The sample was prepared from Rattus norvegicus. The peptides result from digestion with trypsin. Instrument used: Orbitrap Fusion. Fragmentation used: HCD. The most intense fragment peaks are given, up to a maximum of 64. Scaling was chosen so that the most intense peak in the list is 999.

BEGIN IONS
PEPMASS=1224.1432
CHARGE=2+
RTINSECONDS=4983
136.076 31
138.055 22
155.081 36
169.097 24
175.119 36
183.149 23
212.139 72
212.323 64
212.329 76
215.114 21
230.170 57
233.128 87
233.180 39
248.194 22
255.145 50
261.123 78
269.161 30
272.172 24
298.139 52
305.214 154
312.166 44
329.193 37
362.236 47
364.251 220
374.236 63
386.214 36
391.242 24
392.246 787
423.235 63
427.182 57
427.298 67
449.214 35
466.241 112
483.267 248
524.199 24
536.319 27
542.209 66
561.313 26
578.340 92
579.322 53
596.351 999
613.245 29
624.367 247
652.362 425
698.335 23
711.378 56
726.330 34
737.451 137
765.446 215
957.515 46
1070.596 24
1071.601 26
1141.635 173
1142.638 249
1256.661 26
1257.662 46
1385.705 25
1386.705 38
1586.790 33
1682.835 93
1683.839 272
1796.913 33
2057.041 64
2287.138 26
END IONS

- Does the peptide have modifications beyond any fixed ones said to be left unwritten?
  Yes, the peptide is modified: a TMTpro tag on the N-terminus.

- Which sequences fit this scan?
  [+304.2071]-SPYLPAEEDALFVDLPGGPR
Assignment confidence: 0.99

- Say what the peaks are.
  136.08 = Imm-Y, 155.08 = int. PG, 169.10 = int. PA, 175.12 = y_1, 233.13 = int. PY-CO, 255.15 = y_2-NH3, 261.12 = int. PY, 272.17 = y_2, 298.14 = int. PAE, 305.21 = tag ion, 312.17 = y_3-NH3, 329.19 = y_3, 364.25 = a_1, 386.21 = y_4, 392.25 = b_1, 427.18 = int. PAEE, 466.24 = y_5-NH3, 483.27 = y_5, 542.21 = int. PAEED, 579.32 = y_6-NH3, 596.35 = y_6, 613.25 = int. PAEEDA, 624.37 = a_3, 652.36 = b_3, 711.38 = y_7, 737.45 = a_4, 765.45 = b_4, 957.52 = y_9, 1070.60 = y_10, 1071.60 = y_10 isotope, 1141.64 = y_11, 1256.66 = y_12, 1385.71 = y_13, 1386.71 = y_13 isotope, 1682.84 = y_16

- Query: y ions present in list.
  y1, y2, y3, y4, y5, y6, y7, y9, y10, y11, y12, y13 and y16.

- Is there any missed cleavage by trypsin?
  None.